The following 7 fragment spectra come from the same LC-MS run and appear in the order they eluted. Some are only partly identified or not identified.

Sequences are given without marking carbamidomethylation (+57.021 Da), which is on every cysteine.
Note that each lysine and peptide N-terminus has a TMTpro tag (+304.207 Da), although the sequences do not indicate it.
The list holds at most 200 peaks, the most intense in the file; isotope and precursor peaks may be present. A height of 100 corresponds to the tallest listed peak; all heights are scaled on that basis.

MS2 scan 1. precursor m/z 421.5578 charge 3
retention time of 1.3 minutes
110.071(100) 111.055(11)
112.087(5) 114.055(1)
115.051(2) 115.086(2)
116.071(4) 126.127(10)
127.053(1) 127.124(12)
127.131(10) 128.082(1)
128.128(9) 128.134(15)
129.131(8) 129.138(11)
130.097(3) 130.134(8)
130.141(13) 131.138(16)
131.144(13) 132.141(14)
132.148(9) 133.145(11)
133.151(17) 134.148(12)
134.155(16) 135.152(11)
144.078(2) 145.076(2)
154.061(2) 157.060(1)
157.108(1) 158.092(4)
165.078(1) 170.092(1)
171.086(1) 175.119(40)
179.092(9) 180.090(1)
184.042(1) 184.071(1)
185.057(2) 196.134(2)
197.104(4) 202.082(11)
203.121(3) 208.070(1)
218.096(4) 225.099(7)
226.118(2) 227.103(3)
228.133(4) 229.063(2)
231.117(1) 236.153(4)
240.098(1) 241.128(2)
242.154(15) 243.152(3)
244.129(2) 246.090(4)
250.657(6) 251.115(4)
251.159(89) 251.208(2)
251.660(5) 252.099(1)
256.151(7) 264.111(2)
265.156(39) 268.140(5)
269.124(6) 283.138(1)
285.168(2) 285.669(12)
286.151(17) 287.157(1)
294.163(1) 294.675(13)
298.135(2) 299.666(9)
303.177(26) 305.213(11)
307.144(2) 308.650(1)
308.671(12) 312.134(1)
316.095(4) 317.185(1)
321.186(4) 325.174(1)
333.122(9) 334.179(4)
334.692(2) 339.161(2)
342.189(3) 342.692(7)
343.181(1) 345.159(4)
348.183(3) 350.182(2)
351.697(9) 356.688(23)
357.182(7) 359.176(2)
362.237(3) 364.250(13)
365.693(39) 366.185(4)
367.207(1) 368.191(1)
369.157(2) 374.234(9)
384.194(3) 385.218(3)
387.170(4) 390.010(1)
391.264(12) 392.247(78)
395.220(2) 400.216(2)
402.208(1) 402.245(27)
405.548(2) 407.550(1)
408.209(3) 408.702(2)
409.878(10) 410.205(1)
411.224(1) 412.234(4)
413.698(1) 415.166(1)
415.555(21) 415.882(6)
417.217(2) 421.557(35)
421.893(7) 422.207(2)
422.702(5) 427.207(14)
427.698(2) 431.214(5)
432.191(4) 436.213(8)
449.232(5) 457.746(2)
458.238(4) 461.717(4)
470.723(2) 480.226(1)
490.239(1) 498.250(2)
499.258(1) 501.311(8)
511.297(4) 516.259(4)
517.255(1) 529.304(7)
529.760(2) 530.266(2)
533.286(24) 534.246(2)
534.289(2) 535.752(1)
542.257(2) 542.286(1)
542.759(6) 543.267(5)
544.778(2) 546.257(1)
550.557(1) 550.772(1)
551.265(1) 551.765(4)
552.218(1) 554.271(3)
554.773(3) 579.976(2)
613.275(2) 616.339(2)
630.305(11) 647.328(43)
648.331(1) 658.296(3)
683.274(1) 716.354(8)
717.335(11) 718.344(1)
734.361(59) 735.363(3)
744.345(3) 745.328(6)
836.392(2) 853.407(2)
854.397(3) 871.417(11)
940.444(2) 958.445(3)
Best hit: SHSNMVQR
ID confidence: near certain, 99%
Share of listed intensity explained: 70% | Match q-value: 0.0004 | Protein match: Inositol 1,4,5-trisphosphate-gated calcium channel ITPR2 (ITPR2, Q14571) | Taxon: Homo sapiens | Measured neutral mass: 1261.652 Da | Stretches of unproven order: none
Peak annotations:
175.119,y1
303.177,y2
402.245,y3
533.286,y4
647.328,y5
734.361,y6
871.417,y7
436.213,y7++
392.247,b1
529.304,b2
265.156,b2++
616.339,b3
308.671,b3++
365.693,b4++
431.214,b5++
544.778,b7++
157.108,y1-H2O
158.092,y1-NH3
285.168,y2-H2O
286.151,y2-NH3
385.218,y3-NH3
516.259,y4-NH3
630.305,y5-NH3
716.354,y6-H2O
717.335,y6-NH3
853.407,y7-H2O
854.397,y7-NH3
427.207,y7-H2O++
427.698,y7-NH3++
511.297,b2-H2O
256.151,b2-H2O++
299.666,b3-H2O++
356.688,b4-H2O++
357.182,b4-NH3++
364.250,a1
501.311,a2
415.555,parent-H2O+++
415.882,parent-NH3+++
421.557,parent+++
184.071,int. SN-H2O
197.104,int. HS-CO
202.082,int. SN
203.121,int. MV-CO
218.096,int. NM-CO
225.099,int. HS
228.133,int. VQ
231.117,int. MV
246.090,int. NM
333.122,int. SNM
345.159,int. NMV
359.176,int. MVQ
432.191,int. SNMV
110.071,immonium H
112.087,immonium R-NH3
305.213,whole tag
126.127,reporter
127.124,reporter
127.131,reporter
128.128,reporter
128.134,reporter
129.131,reporter
129.138,reporter
130.134,reporter
130.141,reporter
131.138,reporter
131.144,reporter
132.141,reporter
132.148,reporter
133.145,reporter
133.151,reporter
134.148,reporter
134.155,reporter
135.152,reporter
287.157,y2-NH3 M+1
421.893,parent+++ M+1
534.289,y4 M+1
648.331,y5 M+1
718.344,y6-NH3 M+1
735.363,y6 M+1

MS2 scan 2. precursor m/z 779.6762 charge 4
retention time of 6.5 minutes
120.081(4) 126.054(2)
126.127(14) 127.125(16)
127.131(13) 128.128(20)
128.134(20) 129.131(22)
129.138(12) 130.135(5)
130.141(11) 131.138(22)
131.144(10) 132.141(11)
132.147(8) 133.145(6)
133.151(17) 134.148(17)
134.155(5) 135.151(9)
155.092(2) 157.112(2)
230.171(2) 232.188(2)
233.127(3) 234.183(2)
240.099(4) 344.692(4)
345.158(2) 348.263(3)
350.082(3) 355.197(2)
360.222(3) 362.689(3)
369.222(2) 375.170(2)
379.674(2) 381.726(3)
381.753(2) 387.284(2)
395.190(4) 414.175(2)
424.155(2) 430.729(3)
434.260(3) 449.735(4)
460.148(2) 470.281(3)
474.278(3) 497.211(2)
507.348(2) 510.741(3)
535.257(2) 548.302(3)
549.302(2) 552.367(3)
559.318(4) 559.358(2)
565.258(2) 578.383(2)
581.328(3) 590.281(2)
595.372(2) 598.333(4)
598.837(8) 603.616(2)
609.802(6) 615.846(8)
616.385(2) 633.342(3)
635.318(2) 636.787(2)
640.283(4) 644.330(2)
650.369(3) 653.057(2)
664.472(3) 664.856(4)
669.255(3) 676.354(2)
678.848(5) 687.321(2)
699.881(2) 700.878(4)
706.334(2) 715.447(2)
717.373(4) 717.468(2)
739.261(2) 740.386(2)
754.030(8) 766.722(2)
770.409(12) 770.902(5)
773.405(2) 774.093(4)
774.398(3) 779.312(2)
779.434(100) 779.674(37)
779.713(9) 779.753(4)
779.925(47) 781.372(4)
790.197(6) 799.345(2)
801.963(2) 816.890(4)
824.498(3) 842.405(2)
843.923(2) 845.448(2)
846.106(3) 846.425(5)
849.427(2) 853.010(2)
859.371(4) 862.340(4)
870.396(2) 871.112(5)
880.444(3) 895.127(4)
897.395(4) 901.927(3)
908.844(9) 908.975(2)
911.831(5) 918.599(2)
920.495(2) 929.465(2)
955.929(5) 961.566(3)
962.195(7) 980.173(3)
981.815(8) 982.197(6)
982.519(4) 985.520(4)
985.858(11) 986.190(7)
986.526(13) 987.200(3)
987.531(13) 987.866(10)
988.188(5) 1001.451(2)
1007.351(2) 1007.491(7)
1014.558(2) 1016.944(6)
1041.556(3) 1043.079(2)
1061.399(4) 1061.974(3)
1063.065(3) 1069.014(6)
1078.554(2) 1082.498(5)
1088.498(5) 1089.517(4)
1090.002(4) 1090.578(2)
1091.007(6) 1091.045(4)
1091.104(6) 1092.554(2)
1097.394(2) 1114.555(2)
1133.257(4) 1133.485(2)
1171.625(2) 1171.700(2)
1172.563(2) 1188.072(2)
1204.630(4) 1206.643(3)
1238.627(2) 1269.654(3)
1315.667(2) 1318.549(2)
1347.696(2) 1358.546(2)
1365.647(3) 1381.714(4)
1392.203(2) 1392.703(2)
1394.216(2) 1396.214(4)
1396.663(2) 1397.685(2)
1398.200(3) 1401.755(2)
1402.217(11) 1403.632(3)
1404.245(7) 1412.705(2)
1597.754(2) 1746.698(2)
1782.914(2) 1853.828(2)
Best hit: unassigned
Measured neutral mass: 3114.676 Da

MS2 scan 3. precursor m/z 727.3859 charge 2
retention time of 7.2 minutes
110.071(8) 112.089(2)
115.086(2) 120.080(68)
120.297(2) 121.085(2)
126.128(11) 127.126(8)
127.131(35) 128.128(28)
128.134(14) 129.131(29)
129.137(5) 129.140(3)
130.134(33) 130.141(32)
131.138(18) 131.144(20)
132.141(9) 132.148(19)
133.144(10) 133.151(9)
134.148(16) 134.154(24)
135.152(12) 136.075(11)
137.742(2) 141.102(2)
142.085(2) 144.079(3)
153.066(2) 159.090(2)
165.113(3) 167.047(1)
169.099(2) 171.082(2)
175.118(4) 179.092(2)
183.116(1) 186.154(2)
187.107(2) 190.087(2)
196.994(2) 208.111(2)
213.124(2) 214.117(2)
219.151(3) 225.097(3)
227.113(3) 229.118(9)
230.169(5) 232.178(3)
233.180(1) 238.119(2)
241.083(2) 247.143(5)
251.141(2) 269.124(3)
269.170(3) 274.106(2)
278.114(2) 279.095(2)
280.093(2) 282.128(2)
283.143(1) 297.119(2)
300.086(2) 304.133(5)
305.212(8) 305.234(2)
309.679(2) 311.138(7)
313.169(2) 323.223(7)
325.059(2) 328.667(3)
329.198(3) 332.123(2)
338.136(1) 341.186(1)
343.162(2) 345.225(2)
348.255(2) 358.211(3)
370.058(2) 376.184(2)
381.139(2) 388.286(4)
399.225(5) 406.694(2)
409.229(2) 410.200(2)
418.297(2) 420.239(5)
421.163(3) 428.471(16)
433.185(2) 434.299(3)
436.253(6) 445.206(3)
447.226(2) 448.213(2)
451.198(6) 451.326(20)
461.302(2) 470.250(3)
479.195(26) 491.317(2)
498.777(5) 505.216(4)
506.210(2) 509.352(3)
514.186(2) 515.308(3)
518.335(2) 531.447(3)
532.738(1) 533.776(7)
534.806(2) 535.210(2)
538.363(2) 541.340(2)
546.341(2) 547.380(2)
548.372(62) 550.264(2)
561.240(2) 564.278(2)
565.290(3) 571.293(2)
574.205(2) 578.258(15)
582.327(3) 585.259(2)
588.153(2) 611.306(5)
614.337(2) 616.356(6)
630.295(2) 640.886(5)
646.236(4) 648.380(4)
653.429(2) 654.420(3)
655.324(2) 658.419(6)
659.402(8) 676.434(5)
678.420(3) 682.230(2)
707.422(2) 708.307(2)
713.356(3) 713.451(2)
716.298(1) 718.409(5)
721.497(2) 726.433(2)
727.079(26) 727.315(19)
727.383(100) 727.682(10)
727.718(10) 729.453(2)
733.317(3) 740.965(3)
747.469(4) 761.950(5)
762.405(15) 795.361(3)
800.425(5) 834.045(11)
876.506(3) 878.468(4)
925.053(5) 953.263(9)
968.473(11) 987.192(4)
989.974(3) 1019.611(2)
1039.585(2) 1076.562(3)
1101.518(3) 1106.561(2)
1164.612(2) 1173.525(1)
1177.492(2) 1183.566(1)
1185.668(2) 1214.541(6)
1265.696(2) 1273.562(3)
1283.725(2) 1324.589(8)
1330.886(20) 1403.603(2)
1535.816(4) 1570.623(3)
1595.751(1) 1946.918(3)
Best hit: no peptide assigned
Measured neutral mass: 1452.757 Da

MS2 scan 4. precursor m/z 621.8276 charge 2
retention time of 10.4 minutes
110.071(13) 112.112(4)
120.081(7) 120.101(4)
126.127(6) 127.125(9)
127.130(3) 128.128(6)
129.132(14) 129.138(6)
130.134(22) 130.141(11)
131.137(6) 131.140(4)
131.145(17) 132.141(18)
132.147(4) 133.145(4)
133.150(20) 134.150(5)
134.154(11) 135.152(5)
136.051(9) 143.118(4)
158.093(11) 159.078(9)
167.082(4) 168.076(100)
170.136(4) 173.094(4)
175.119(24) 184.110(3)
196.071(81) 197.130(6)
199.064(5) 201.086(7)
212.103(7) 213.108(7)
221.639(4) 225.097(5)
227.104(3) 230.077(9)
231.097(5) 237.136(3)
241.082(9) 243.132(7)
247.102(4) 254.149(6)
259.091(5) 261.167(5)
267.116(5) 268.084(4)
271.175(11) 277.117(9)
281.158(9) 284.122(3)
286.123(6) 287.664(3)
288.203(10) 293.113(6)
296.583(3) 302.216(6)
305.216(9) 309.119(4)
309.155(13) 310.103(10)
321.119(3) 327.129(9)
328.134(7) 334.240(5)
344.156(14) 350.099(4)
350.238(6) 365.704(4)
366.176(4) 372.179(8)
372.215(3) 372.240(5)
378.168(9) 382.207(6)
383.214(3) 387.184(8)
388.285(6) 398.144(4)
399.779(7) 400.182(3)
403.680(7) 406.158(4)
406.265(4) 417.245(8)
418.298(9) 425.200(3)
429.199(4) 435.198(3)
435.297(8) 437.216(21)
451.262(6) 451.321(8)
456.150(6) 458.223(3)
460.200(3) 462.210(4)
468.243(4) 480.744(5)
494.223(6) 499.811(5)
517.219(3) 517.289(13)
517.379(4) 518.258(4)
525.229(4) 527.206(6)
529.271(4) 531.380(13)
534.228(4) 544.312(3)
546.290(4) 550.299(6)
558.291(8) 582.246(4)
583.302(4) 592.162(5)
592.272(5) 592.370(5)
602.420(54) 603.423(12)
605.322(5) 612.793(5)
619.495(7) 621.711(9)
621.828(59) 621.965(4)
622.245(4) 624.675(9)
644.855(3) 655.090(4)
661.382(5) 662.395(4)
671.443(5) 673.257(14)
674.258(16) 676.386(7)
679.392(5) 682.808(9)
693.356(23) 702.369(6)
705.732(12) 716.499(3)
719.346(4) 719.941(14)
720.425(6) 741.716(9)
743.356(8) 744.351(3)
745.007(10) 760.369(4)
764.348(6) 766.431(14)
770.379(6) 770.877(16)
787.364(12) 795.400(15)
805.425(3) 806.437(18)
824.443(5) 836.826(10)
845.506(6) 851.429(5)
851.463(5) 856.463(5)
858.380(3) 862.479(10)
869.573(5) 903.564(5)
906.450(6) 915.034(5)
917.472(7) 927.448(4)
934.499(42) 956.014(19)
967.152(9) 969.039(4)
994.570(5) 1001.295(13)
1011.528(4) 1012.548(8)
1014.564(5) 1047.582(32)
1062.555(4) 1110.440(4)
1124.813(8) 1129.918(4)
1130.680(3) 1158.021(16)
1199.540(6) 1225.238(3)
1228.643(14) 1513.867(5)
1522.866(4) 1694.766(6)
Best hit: no confident match
Measured neutral mass: 1241.641 Da

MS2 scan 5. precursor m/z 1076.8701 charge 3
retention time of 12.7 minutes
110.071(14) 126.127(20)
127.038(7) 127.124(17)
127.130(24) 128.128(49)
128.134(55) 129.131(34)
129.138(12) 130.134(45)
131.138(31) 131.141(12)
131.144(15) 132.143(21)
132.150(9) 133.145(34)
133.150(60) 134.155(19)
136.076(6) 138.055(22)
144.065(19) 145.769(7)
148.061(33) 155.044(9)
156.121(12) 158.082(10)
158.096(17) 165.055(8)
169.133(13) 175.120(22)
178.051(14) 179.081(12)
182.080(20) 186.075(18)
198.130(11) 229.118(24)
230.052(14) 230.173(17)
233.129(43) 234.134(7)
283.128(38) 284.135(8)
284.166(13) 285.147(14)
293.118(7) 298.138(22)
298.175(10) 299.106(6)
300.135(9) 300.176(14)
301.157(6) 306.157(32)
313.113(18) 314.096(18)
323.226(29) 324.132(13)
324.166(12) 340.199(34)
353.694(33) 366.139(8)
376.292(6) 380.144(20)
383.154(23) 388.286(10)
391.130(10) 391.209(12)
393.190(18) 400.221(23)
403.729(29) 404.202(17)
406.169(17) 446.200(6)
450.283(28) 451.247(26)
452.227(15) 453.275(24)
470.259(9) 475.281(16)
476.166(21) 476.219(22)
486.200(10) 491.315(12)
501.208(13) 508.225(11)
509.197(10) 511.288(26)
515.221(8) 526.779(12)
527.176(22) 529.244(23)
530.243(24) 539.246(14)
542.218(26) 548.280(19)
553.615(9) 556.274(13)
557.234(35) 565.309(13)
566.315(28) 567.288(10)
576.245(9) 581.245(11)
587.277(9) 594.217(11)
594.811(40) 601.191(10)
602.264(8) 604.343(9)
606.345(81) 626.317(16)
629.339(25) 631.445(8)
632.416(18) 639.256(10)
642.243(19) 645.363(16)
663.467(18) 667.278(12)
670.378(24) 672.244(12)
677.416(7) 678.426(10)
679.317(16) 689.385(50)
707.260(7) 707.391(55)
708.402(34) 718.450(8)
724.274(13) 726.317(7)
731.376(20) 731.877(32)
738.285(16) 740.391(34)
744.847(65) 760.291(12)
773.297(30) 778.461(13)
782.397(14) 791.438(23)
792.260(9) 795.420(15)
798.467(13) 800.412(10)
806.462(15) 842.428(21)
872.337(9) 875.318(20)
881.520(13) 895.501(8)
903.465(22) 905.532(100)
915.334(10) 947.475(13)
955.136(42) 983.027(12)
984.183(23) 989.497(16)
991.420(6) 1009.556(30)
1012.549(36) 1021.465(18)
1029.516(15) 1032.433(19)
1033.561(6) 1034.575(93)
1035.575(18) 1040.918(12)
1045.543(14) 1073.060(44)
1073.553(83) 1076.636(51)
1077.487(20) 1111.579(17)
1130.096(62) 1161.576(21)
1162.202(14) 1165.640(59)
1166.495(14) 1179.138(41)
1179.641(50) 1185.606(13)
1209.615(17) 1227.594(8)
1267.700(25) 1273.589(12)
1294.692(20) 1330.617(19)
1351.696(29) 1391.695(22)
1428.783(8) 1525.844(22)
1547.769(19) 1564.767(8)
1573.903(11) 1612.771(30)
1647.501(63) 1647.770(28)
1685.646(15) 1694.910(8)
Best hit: unassigned
Measured neutral mass: 3227.588 Da

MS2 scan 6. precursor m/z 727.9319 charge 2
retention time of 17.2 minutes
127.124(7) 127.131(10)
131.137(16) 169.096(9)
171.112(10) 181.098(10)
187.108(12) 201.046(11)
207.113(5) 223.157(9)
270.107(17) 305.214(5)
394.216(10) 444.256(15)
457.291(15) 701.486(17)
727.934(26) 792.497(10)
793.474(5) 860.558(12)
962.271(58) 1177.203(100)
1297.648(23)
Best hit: none found
Measured neutral mass: 1453.849 Da

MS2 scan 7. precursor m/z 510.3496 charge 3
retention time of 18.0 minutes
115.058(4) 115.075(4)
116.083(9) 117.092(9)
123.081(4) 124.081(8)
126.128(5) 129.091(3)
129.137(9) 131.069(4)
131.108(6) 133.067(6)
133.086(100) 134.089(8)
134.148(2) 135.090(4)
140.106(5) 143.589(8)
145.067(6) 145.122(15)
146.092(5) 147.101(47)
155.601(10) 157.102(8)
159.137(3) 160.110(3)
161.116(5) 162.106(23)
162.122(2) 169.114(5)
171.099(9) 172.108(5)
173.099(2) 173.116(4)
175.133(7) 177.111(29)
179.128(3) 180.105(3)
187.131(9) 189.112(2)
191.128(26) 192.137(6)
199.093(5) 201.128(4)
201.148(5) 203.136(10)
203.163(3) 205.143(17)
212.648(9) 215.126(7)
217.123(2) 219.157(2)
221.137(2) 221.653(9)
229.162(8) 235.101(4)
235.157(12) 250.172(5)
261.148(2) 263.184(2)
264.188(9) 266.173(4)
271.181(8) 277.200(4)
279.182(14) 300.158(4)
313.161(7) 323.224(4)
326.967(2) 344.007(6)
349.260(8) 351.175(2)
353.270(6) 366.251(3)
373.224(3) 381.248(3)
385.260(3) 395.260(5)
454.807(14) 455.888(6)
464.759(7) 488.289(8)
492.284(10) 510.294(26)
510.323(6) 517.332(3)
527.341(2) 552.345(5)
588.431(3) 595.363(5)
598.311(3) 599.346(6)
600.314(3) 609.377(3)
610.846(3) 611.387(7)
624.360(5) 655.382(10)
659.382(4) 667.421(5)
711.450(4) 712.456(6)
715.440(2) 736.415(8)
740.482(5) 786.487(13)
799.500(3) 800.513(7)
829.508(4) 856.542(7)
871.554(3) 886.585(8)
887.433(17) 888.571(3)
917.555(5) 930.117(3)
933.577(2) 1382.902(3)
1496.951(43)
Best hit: no confident match
Measured neutral mass: 1528.027 Da

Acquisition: Taxonomy: Homo sapiens. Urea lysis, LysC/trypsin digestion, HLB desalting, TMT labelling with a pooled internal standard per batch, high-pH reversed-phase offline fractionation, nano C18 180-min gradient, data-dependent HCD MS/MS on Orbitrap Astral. Sample details: run type: fraction series; material: spinal cord tissue; extract: high-pH reversed-phase peptide fraction; fraction: 60. Enzyme: trypsin. Fragmentation was carried out by HCD, with Orbitrap Astral as the instrument.